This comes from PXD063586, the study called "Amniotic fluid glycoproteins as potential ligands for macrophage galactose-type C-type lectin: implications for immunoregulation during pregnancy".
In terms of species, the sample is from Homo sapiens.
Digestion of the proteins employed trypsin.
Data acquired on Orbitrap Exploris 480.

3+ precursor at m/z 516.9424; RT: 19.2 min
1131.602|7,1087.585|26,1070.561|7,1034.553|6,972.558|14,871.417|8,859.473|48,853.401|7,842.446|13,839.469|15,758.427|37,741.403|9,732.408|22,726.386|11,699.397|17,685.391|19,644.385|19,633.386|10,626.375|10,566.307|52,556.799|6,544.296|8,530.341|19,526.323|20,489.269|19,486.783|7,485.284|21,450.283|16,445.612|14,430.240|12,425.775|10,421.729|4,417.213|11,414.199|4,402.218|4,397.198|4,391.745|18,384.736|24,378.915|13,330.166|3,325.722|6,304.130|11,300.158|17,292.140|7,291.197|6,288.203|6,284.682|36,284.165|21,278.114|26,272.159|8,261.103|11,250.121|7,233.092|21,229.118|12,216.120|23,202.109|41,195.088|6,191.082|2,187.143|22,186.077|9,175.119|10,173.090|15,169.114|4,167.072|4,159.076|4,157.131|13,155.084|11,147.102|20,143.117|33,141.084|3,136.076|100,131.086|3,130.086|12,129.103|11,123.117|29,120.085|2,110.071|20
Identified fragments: 136.076 Y immonium, 859.473 y7, 758.427 y6, 278.114 b2, 1087.585 y9, 644.385 y5, 530.341 y4, 300.158 ALD internal, 972.558 y8, 842.446 y7-NH3, 430.240 y7^2, 175.119 y1, 741.403 y6-NH3, 544.296 y9^2, 486.783 y8^2, 1070.561 y9-NH3, 250.121 a2, 288.203 y2, 421.729 y7-NH3^2, 414.199 NALD internal, 330.166 DLT internal
Match: YNALDLTNNGK(cam)LR (0.75); else something unlisted (0.25)
Neutral mass: 1547.805 Da